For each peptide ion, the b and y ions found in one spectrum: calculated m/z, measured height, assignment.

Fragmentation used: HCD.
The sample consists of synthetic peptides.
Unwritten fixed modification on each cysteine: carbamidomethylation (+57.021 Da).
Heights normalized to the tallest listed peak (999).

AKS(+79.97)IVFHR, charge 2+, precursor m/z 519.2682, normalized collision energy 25
175.119 250 y1
200.139 999 b2
312.178 180 y2
367.138 60 b3
419.702 120 y6++
459.246 519 y3
483.750 210 y7++
558.315 490 y4
579.290 80 b5
671.399 579 y5
726.359 20 b6
838.397 480 y6
863.418 50 b7

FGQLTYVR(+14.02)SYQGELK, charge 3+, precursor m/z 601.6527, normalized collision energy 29
147.113 160 y1
205.097 200 b2
260.197 180 y2
333.156 320 b3
446.261 90 y4
497.769 70 y8++
547.304 110 y9++
574.320 10 y5
628.835 330 y10++
679.349 949 b11++
735.901 999 y12++
799.930 260 y13++
824.415 20 y7
828.441 989 y14++

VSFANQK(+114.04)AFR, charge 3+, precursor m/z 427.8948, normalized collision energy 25
175.119 529 y1
187.108 490 b2
322.187 310 y2
382.214 110 y5++
393.224 709 y3
439.236 350 y6++
445.230 90 b7++
474.754 539 y7++
548.288 679 y8++
591.804 999 y9++
635.362 460 y4
763.421 300 y5
877.464 450 y6
948.501 500 y7

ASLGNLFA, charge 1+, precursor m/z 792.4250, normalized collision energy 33
237.123 306 y2
272.160 129 b3
329.182 188 b4
350.207 94 y3
443.225 599 b5
521.272 270 y5
556.309 999 b6
634.356 82 y6
703.377 129 b7

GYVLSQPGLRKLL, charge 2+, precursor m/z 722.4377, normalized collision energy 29
221.092 320 b2
245.186 20 y2
320.160 649 b3
373.281 20 y3
398.774 30 y7++
433.245 110 b4
506.319 80 y9++
520.277 90 b5
529.382 50 y4
562.861 170 y10++
600.348 10 b11++
612.395 150 y11++
642.466 10 y5
648.335 40 b6
656.890 180 b12++
693.927 20 y12++
699.488 40 y6
796.540 999 y7
924.599 170 y8
1011.631 470 y9
1071.595 20 b10
1124.715 250 y10
1199.690 20 b11
1223.783 40 y11

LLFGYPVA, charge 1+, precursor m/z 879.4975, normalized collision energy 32
189.123 60 y2
227.175 170 b2
286.176 999 y3
374.244 40 b3
431.265 160 b4
449.239 110 y4
594.329 50 b5
653.329 10 y6
691.381 20 b6

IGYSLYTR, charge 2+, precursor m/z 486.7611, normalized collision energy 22
171.113 290 b2
175.119 20 y1
276.167 60 y2
334.176 130 b3
401.708 270 y6++
421.208 90 b4
439.230 280 y3
534.292 40 b5
552.314 250 y4
639.346 619 y5
802.409 490 y6
859.431 999 y7

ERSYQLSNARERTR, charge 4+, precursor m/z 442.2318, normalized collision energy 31
175.119 310 y1
216.638 80 y3++
276.167 30 y2
286.151 80 b2
301.502 40 y7+++
330.513 70 y8+++
332.656 110 b5++
368.207 130 y9+++
373.183 160 b3
394.728 50 y6++
410.894 50 y10+++
432.268 40 y3
451.749 210 y7++
465.248 180 y11+++
494.259 260 y12+++
495.265 999 y8++
497.587 50 b12+++
536.246 490 b4
551.807 889 y9++
615.837 180 y10++
664.305 509 b5

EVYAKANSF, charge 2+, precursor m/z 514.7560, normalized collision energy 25
166.086 340 y1
229.118 270 b2
253.118 210 y2
367.161 20 y3
392.182 250 b3
400.701 360 y7++
438.198 20 y4
450.235 20 y8++
463.219 10 b4
566.293 290 y5
637.330 470 y6
776.394 20 b7
800.394 999 y7
863.426 30 b8
899.462 20 y8

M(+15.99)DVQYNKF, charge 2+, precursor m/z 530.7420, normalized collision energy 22
166.086 529 y1
263.070 649 b2
294.181 430 y2
350.177 50 y5++
362.138 989 b3
399.711 50 y6++
408.224 460 y3
448.203 430 b7++
490.197 619 b4
571.287 759 y4
653.260 420 b5
699.346 999 y5
767.303 430 b6
798.414 529 y6
895.398 320 b7
913.441 220 y7

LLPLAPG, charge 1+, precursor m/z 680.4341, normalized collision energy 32
173.092 999 y2
227.175 333 b2
244.129 833 y3
324.228 541 b3
437.312 208 b4
454.266 791 y5
508.349 458 b5